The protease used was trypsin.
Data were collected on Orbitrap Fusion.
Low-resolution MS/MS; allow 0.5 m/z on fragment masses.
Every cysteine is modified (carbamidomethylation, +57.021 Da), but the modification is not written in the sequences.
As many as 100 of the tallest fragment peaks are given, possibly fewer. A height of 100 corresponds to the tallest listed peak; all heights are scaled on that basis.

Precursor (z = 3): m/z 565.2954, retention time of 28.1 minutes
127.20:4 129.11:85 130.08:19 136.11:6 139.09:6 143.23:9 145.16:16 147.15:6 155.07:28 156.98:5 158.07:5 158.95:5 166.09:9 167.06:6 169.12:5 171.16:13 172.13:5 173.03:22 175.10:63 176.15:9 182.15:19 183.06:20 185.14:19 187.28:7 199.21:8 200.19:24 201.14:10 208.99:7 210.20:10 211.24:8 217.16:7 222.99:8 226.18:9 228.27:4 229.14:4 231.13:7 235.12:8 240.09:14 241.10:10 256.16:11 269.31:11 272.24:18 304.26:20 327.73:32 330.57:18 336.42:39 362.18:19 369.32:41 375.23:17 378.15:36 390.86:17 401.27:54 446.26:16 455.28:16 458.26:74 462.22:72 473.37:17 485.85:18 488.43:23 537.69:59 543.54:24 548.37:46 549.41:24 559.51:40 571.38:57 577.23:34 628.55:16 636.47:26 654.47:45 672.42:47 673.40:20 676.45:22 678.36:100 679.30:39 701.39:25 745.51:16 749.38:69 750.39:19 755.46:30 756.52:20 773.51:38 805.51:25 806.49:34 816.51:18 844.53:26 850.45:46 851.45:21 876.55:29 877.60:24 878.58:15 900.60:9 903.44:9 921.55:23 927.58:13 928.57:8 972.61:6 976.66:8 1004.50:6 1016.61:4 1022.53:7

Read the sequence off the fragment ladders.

Given a precursor m/z of 565.2954 and a charge of 3+, the neutral mass equals 1692.864 Da.

Start at 19.018 (water plus a proton) and follow the y series from the C-terminus:
y1 175.10: +156.08 = R
y2 304.26: +129.16 = E
y3 375.23: +70.97 = A
y4 462.22: +86.99 = S
y5 577.23: +115.01 = D
y6 678.36: +101.13 = T
y7 749.38: +71.02 = A
y8 850.45: +101.07 = T
y9 921.55: +71.10 = A
y10 1022.53: +100.98 = T
Remainder from the last y ion to MH+: 671.34 = unidentified residues

b ladder from the N-terminus, baseline proton = 1.007:
b 458.26: +457.25 = unidentified residues
b 571.38: +113.12 = L/I
b 672.42: +101.04 = T
b 773.51: +101.09 = T
b 844.53: +71.02 = A
b 1016.61: +172.08 = a gap, perhaps A + T, or D + G

Partial sequence: (457.25 Da)LTTATATDSAER. Mass does not tell L from I, so L stands for either.

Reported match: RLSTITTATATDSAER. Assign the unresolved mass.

457.25 Da is RLST, whose residues add up to 457.265.
Calculated mass 1692.864 Da; observed 1692.864 Da.

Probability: 0.99
Interpreted peaks: 129.11 is a1 | 158.07 is y1-NH3 | 175.10 is y1 | 304.26 is y2 | 375.23 is y3 | 458.26 is b4 | 462.22 is y4 | 473.37 is b9++ | 571.38 is b5 | 577.23 is y5 | 672.42 is b6 | 673.40 is b6 iso1 | 678.36 is y6 | 679.30 is y6 iso1 | 745.51 is a7 | 749.38 is y7 | 750.39 is y7 iso1 | 755.46 is b7-H2O | 773.51 is b7 | 844.53 is b8 | 850.45 is y8 | 851.45 is y8 iso1 | 921.55 is y9 | 927.58 is b9-H2O | 1004.50 is y10-H2O | 1016.61 is b10 | 1022.53 is y10